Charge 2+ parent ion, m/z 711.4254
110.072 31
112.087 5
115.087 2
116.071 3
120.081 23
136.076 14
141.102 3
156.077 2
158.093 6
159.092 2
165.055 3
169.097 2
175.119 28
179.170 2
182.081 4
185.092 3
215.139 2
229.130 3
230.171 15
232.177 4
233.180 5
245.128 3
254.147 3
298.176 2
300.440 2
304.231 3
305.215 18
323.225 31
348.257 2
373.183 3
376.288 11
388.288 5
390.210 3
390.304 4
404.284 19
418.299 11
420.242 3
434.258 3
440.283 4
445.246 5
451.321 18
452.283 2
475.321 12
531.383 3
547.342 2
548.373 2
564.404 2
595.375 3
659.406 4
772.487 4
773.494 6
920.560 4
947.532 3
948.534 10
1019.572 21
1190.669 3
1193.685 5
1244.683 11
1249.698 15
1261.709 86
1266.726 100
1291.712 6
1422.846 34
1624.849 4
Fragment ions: 175.12 y1 | 390.21 y4 | 947.53 y9 | 404.28 b1 | 475.32 b2 | 659.41 b4 | 772.49 b5 | 158.09 y1-NH3 | 229.13 y2-NH3 | 373.18 y4-NH3 | 376.29 a1 | 112.09 immonium R-NH3 | 120.08 immonium F | 305.22 cleaved tag
Candidate peptides:
1. (tmtpro)-VAPSLFLGSAR (confident, 99%)
Modified residues: a TMTpro tag on the N-terminus
Bond coverage: 6 of 10
Protein: Dual specificity phosphatase 28 (DUSP28, Q4G0W2)
Neutral mass: 1420.836 Da

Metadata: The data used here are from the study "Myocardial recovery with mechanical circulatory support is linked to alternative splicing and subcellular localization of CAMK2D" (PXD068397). The origin of the sample is Homo sapiens. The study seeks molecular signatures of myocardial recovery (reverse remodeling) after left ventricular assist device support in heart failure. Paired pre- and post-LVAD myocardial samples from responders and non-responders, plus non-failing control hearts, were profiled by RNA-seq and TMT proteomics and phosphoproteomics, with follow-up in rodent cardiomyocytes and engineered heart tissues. Cleavage enzyme: trypsin. Instrument of acquisition: Q Exactive HF-X. Peaks come from MaxQuant's processed lists, in which most multiply charged fragments are given as 1+.